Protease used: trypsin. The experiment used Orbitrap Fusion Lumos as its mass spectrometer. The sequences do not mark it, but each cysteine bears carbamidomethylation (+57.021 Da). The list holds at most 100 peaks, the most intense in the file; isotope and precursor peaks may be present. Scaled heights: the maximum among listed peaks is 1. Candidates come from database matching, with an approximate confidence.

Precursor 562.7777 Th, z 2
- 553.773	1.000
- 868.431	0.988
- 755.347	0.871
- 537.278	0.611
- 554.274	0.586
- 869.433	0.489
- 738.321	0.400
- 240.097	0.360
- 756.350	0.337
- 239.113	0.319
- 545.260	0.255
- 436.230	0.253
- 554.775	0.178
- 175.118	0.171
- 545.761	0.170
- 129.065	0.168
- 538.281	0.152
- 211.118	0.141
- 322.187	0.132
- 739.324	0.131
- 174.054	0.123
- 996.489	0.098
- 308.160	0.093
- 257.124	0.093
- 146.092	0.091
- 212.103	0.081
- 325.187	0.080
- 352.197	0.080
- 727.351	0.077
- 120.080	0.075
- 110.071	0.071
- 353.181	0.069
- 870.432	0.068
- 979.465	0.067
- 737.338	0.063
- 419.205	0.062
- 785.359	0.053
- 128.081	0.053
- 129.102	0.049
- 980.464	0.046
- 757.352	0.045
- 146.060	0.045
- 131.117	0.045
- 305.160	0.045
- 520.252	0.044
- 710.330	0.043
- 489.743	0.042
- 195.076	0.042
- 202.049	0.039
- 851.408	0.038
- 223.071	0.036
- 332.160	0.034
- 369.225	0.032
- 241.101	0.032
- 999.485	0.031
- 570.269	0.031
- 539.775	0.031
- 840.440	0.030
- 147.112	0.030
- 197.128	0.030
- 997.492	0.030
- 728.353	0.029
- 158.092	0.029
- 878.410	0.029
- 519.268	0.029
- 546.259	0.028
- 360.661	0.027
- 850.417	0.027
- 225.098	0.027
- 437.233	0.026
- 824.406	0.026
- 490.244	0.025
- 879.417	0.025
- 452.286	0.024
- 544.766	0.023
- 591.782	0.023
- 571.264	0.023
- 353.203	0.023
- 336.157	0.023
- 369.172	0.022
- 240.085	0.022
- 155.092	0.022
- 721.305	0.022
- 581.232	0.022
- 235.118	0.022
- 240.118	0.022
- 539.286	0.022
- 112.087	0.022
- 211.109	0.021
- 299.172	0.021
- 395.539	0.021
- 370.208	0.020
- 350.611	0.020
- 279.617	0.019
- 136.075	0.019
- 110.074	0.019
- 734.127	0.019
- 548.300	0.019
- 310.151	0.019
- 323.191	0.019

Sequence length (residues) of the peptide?
The peptide has 8 residues.

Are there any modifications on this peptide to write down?
Yes - dioxidation on W4.

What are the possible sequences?
QQIW[Dioxidation]TNFR
Confidence in the match: 90%

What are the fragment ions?
112.09 = imm(R-NH3) | 120.08 = imm(F) | 158.09 = y1-NH3 | 175.12 = y1 | 239.11 = b2-H2O | 240.10 = b2-NH3 | 240.12 = b2-H2O iso1 | 241.10 = b2-NH3 iso1 | 257.12 = b2 | 305.16 = y2-NH3 | 322.19 = y2 | 323.19 = y2 iso1 | 332.16 = internal IW[Dioxidation] | 352.20 = b3-H2O | 353.18 = b3-NH3 | 353.20 = b3-H2O iso1 | 369.17 = y5-H2O 2+ | 370.21 = b3 | 419.21 = y3-NH3 | 436.23 = y3 | 437.23 = y3 iso1 | 489.74 = y7-H2O 2+ | 490.24 = y7-H2O 2+ iso1 | 519.27 = y4-H2O | 520.25 = y4-NH3 | 537.28 = y4 | 538.28 = y4 iso1 | 539.29 = y4 iso2 | 553.77 = prec-H2O 2+ | 554.27 = prec-H2O 2+ iso1 | 554.78 = prec-H2O 2+ iso2 | 570.27 = b4-H2O | 581.23 = internal W[Dioxidation]TNF | 737.34 = y5-H2O | 738.32 = y5-NH3 | 739.32 = y5-NH3 iso1 | 755.35 = y5 | 756.35 = y5 iso1 | 757.35 = y5 iso2 | 785.36 = b6-H2O | 850.42 = y6-H2O | 851.41 = y6-NH3 | 868.43 = y6 | 869.43 = y6 iso1 | 870.43 = y6 iso2 | 979.47 = y7-NH3 | 980.46 = y7-NH3 iso1 | 996.49 = y7 | 997.49 = y7 iso1

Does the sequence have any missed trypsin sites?
None were missed.

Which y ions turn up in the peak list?
y1, y2, y3, y4, y5, y6 and y7.

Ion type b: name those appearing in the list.
b2 and b3.

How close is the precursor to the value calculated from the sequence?
theoretical_mz=562.7778; error=-0.2 ppm.